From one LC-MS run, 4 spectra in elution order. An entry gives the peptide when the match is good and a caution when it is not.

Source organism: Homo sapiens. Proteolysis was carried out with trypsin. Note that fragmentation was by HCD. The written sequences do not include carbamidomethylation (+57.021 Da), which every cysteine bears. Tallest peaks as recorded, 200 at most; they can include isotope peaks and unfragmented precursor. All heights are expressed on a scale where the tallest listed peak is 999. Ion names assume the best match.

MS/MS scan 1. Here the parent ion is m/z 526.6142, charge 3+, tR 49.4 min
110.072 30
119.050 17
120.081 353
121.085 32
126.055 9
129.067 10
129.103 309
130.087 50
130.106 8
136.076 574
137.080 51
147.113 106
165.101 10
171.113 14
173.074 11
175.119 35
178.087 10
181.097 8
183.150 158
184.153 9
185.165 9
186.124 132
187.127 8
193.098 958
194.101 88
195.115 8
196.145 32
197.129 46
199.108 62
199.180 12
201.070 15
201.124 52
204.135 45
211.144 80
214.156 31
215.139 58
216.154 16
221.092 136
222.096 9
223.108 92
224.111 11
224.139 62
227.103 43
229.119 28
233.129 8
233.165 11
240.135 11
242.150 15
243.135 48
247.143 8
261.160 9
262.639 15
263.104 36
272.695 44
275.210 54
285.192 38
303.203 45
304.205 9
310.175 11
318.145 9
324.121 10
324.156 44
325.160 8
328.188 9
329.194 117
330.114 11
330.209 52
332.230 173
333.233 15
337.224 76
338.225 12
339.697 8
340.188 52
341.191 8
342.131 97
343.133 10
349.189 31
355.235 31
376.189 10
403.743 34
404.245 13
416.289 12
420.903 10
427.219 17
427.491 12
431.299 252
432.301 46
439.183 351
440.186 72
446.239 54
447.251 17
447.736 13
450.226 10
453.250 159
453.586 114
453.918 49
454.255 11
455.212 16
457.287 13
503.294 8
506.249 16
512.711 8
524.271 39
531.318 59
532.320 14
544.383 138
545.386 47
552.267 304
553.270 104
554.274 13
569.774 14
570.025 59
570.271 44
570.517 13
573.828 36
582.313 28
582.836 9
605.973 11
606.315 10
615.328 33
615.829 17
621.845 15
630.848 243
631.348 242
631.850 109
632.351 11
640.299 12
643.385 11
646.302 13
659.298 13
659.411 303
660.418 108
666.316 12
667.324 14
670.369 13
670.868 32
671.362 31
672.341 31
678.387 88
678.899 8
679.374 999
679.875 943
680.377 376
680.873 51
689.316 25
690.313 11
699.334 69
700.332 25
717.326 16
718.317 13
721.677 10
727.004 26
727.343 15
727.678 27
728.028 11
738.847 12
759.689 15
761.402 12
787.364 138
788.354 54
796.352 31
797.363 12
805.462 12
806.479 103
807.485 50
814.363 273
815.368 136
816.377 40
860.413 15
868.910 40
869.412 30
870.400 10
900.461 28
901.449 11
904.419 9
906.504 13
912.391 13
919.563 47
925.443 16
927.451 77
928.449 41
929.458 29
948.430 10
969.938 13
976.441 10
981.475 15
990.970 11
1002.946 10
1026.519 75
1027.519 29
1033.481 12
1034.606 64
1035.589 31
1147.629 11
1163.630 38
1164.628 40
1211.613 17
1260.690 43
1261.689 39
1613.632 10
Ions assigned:
147.11	y1 +K
275.21	y2 +K
332.23	y3 +G
431.30	y4 +V
216.15	y4(2+)
544.38	y5 +L
272.70	y5(2+)
659.41	y6 +N[Deamidated]
330.21	y6(2+)
806.48	y7 +F
403.74	y7(2+)
919.56	y8 +I
1163.63	y10 +ED
1260.69	y11 +P
630.85	y11(2+)
420.90	y11(3+)
679.37	y12(2+) +P
453.25	y12(3+)
221.09	b2 +GY
318.15	b3 +P
129.10	y1-18
130.09	y1-17
621.85	y11-18(2+)
670.37	y12-18(2+)
193.10	a2
186.12	int. GK
195.12	int. PP
199.11	int. PE-28
201.12	int. DI-28
227.10	int. PE
229.12	int. DI
233.17	int. IF-28
261.16	int. IF
263.10	int. FN[Deamidated]
285.19	int. VGK
324.12	int. PED-18
324.16	int. PPE
328.19	int. N[Deamidated]LV
342.13	int. PED
376.19	int. DIF
439.18	int. PPED
455.21	int. PEDI
552.27	int. PPEDI
699.33	int. PPEDIF
120.08	imm(F)
136.08	imm(Y)
121.09	imm(F) isotope
130.11	y1-18 isotope
137.08	imm(Y) isotope
187.13	int. GK isotope
194.10	a2 isotope
222.10	b2 isotope
325.16	int. PPE isotope
333.23	y3 isotope
343.13	int. PED isotope
404.25	y7(2+) isotope
432.30	y4 isotope
440.19	int. PPED isotope
453.59	y12(3+) isotope
453.92	y12(3+) 2nd isotope
454.26	y12(3+) 3rd isotope
545.39	y5 isotope
553.27	int. PPEDI isotope
554.27	int. PPEDI 2nd isotope
631.35	y11(2+) isotope
631.85	y11(2+) 2nd isotope
632.35	y11(2+) 3rd isotope
660.42	y6 isotope
679.88	y12(2+) isotope
680.38	y12(2+) 2nd isotope
680.87	y12(2+) 3rd isotope
700.33	int. PPEDIF isotope
807.49	y7 isotope
1164.63	y10 isotope
1261.69	y11 isotope
Peptide matches:
- GYPPEDIFN[Deamidated]LVGKK	0.99
Calculated monoisotopic mass: 1576.8137 Da
Precursor mass error: +4.5 ppm

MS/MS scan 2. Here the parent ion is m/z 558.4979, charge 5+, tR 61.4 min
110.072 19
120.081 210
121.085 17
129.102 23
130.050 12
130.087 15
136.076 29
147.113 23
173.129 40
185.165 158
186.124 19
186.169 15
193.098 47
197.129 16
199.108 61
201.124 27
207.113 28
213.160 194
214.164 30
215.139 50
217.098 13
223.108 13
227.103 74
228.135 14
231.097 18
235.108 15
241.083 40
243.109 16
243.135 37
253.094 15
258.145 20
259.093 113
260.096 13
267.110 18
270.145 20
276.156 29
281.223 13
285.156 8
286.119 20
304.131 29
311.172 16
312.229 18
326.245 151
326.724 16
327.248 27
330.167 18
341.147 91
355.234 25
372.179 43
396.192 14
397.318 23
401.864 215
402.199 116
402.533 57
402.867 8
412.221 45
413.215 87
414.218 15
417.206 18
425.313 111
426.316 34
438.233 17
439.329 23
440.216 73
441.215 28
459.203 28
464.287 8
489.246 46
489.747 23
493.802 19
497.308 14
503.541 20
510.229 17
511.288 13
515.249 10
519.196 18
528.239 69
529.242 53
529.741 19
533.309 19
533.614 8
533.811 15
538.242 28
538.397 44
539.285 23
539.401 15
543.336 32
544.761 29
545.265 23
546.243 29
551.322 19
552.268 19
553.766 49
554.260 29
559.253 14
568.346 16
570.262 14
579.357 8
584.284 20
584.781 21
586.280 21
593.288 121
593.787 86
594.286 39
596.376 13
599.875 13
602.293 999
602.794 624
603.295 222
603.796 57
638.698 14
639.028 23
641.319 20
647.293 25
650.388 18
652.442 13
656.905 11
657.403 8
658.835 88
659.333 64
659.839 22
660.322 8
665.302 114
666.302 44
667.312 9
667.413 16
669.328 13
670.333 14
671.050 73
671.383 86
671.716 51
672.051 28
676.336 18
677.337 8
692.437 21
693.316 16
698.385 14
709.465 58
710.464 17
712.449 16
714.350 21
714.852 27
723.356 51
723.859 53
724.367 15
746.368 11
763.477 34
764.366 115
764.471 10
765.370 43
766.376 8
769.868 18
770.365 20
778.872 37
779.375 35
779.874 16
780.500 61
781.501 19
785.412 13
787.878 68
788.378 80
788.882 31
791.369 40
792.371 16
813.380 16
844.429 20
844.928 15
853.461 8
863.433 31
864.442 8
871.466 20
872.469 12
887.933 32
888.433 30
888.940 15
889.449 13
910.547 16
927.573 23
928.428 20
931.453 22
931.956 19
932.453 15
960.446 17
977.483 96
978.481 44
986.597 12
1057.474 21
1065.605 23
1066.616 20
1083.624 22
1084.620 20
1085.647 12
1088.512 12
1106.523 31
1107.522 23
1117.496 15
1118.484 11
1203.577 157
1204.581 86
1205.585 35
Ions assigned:
147.11	y1 +K
276.16	y2 +E
413.22	y3 +H
207.11	y3(2+)
528.24	y4 +D
665.30	y5 +H
764.37	y6 +V
863.43	y7 +V
977.48	y8 +N
489.25	y8(2+)
1106.52	y9 +E
553.77	y9(2+)
1203.58	y10 +P
602.29	y10(2+)
401.86	y10(3+)
658.84	y11(2+) +I
723.36	y12(2+) +E
787.88	y13(2+) +E
887.93	y15(2+) +SI
931.45	y16(2+) +S
670.33	y17(3+) +F
213.16	b2 +VL
326.25	b3 +I
425.31	b4 +V
538.40	b5 +L
652.44	b6 +N
709.47	b7 +G
780.50	b8 +A
927.57	b9 +F
129.10	y1-18
130.09	y1-17
258.15	y2-18
396.19	y3-17
510.23	y4-18
647.29	y5-18
960.45	y8-17
1088.51	y9-18
544.76	y9-18(2+)
593.29	y10-18(2+)
714.35	y12-18(2+)
778.87	y13-18(2+)
692.44	b7-17
763.48	b8-17
910.55	b9-17
1083.62	b11-18
185.17	a2
397.32	a4
173.13	int. SI-28
199.11	int. PE-28
201.12	int. SI
215.14	int. IE-28
217.10	int. FS-18
227.10	int. PE
228.14	int. LN
231.10	int. EE-28
235.11	int. FS
241.08	int. EE-18
243.11	int. NGA
243.14	int. IE
253.09	int. HD
259.09	int. EE
267.11	int. HE
285.16	int. LNG
330.17	int. SIE
341.15	int. PEN
372.18	int. IEE
439.33	int. LIVL
440.22	int. PENV
519.20	int. HDHE
539.29	int. PENVV
110.07	imm(H)
120.08	imm(F)
121.09	imm(F) isotope
186.17	a2 isotope
214.16	b2 isotope
260.10	int. EE isotope
327.25	b3 isotope
402.20	y10(3+) isotope
402.53	y10(3+) 2nd isotope
402.87	y10(3+) 3rd isotope
414.22	y3 isotope
426.32	b4 isotope
441.22	int. PENV isotope
489.75	y8(2+) isotope
539.40	b5 isotope
545.27	y9-18(2+) isotope
593.79	y10-18(2+) isotope
594.29	y10-18(2+) 2nd isotope
602.79	y10(2+) isotope
603.30	y10(2+) 2nd isotope
603.80	y10(2+) 3rd isotope
659.33	y11(2+) isotope
659.84	y11(2+) 2nd isotope
666.30	y5 isotope
710.46	b7 isotope
714.85	y12-18(2+) isotope
723.86	y12(2+) isotope
724.37	y12(2+) 2nd isotope
765.37	y6 isotope
766.38	y6 2nd isotope
779.38	y13-18(2+) isotope
779.87	y13-18(2+) 2nd isotope
781.50	b8 isotope
788.38	y13(2+) isotope
788.88	y13(2+) 2nd isotope
864.44	y7 isotope
888.43	y15(2+) isotope
888.94	y15(2+) 2nd isotope
889.45	y15(2+) 3rd isotope
931.96	y16(2+) isotope
932.45	y16(2+) 2nd isotope
978.48	y8 isotope
1084.62	b11-18 isotope
1107.52	y9 isotope
1204.58	y10 isotope
1205.59	y10 2nd isotope
Peptide matches:
- VLIVLNGAFSSIEEIPENVVHDHEK	0.99
Calculated monoisotopic mass: 2787.4443 Da
Precursor mass error: +3.2 ppm

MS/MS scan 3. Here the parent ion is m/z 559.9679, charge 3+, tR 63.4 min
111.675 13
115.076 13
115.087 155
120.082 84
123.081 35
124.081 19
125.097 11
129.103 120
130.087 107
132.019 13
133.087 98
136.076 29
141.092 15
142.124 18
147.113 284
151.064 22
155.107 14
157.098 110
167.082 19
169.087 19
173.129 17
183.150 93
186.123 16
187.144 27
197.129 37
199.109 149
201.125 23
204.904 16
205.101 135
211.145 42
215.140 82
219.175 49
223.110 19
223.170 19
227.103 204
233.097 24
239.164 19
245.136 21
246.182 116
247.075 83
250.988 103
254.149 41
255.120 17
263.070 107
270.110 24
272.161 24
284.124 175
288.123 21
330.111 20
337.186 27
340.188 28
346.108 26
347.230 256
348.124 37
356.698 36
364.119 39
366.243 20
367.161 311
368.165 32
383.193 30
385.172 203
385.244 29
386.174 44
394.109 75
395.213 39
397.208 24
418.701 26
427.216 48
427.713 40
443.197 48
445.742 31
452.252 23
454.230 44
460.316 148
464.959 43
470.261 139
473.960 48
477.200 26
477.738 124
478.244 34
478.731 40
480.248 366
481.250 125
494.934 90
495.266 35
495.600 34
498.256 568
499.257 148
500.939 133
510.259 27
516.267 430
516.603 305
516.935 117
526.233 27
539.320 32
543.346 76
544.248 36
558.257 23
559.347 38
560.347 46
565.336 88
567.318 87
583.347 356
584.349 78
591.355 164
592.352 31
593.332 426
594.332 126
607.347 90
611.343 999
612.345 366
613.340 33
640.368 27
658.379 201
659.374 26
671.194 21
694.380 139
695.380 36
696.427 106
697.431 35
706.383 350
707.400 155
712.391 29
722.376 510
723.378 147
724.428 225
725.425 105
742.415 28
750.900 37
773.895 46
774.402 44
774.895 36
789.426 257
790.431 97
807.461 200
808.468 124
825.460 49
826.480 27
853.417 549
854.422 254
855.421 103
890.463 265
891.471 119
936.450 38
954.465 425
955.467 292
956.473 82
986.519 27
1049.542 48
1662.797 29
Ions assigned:
147.11	y1 +K
246.18	y2 +V
347.23	y3 +T
460.32	y4 +L
591.36	y5 +M
706.38	y6 +D
853.42	y7 +M[Oxidation]
427.22	y7(2+)
954.47	y8 +T
477.74	y8(2+)
211.15	b2 +IP
340.19	b3 +E
397.21	b4 +G
498.26	b5 +T
611.34	b6 +I
724.43	b7 +L
129.10	y1-18
130.09	y1-17
395.21	y7-64(2+)
418.70	y7-17(2+)
890.46	y8-64
936.45	y8-18
1049.54	y9-18
773.90	y14-18(2+)
480.25	b5-18
593.33	b6-18
807.46	b8-18
183.15	a2
470.26	a5
583.35	a6
696.43	a7
173.13	int. TV-28
187.14	int. TI-28
197.13	int. TI-18
199.11	int. PE-28
201.13	int. TV
215.14	int. TI
227.10	int. PE
247.08	int. DM
254.15	int. GTI-18
263.07	int. M[Oxidation]D
272.16	int. GTI
284.12	int. PEG
346.11	int. TM[Oxidation]D-18
364.12	int. TM[Oxidation]D
385.17	int. PEGT
385.24	int. GTIL
394.11	int. M[Oxidation]DM
477.20	int. LTM[Oxidation]D
386.17	int. PEGT isotope
478.24	y8(2+) isotope
481.25	b5-18 isotope
499.26	b5 isotope
584.35	a6 isotope
594.33	b6-18 isotope
612.35	b6 isotope
697.43	a7 isotope
725.43	b7 isotope
774.40	y14-18(2+) isotope
808.47	b8-18 isotope
854.42	y7 isotope
855.42	y7 2nd isotope
891.47	y8-64 isotope
955.47	y8 isotope
956.47	y8 2nd isotope
Peptide matches:
- IPEGTILTM[Oxidation]DMLTVK	0.80
- IPEGTILTMDM[Oxidation]LTVK	0.20
The peaks do not settle the modification site.

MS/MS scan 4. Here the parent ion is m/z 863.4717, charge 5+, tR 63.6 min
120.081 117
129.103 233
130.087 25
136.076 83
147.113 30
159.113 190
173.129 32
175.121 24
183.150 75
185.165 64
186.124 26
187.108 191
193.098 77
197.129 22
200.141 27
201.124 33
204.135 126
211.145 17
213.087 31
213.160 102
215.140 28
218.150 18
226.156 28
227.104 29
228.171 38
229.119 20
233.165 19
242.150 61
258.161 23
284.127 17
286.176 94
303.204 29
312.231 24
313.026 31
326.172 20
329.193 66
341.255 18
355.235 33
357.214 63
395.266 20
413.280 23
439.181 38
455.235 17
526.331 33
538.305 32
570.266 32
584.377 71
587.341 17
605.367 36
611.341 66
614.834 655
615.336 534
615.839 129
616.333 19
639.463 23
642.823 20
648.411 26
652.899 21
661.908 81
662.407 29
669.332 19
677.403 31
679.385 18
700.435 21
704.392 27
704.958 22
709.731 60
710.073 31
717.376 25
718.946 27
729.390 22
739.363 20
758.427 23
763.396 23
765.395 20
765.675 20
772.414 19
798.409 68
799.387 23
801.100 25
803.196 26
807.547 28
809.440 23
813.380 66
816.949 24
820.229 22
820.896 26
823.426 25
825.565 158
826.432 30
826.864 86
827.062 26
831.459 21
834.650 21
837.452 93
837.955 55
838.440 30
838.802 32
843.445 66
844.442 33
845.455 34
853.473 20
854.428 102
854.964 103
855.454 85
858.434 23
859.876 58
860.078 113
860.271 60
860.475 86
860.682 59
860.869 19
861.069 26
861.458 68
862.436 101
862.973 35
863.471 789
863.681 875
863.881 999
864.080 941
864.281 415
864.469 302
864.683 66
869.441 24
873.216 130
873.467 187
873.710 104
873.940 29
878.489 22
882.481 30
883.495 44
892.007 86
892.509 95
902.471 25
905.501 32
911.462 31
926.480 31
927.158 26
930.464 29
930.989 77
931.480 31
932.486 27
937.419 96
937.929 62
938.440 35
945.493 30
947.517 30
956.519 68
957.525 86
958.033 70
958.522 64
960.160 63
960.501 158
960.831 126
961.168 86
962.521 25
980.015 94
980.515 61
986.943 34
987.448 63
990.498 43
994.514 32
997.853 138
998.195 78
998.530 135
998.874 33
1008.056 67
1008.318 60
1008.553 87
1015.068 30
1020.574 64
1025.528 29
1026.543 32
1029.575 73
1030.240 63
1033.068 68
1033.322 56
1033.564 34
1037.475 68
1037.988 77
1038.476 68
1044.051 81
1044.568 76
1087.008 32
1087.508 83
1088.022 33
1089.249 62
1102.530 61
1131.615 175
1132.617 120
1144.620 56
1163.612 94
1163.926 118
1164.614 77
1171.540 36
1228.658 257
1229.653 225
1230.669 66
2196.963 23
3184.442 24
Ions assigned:
147.11	y1 +K
204.14	y2 +G
303.20	y3 +V
677.40	y6 +FNL
905.50	y8 +DI
1131.62	y10 +PE
1228.66	y11 +P
614.83	y11(2+)
837.45	y15(2+)
980.02	y18(2+) +VGE
926.48	y25(3+)
960.16	y26(3+) +T
997.85	y27(3+) +L
1163.61	y32(3+)
187.11	b2 +SV
286.18	b3 +V
357.21	b4 +A
584.38	b6 +KV
825.57	b8 +KI
413.28	b8(2+)
526.33	b10(2+) +PE
605.37	b12(2+) +GT
661.91	b13(2+) +I
892.01	b17(2+)
957.53	b18(2+) +M
129.10	y1-18
130.09	y1-17
186.12	y2-18
807.55	b8-18
652.90	b13-18(2+)
883.50	b17-17(2+)
159.11	a2
859.88	precursor-18(5+)
860.08	precursor-17(5+)
173.13	int. TV-28
183.15	int. IP-28
185.17	int. LV-28
197.13	int. TI-18
200.14	int. AK
201.12	int. TV
211.15	int. IP
213.16	int. LV
215.14	int. TI
226.16	int. PK
227.10	int. PE
228.17	int. KV
229.12	int. DI
284.13	int. PEG
341.26	int. VKI
439.18	int. PPED
611.34	int. PEGTIL
120.08	imm(F)
136.08	imm(Y)
615.34	y11(2+) isotope
615.84	y11(2+) 2nd isotope
662.41	b13(2+) isotope
837.96	y15(2+) isotope
860.27	precursor-17(5+) isotope
860.48	precursor-17(5+) 2nd isotope
860.68	precursor-17(5+) 3rd isotope
892.51	b17(2+) isotope
958.03	b18(2+) isotope
960.50	y26(3+) isotope
960.83	y26(3+) 2nd isotope
961.17	y26(3+) 3rd isotope
980.52	y18(2+) isotope
998.20	y27(3+) isotope
998.53	y27(3+) 2nd isotope
1132.62	y10 isotope
1229.65	y11 isotope
Peptide matches:
- SVVAKVKIPEGTILTMDMLTVKVGEPKGYPPEDIFNLVGK	0.90
Calculated monoisotopic mass: 4312.3466 Da
Precursor mass error: -5.7 ppm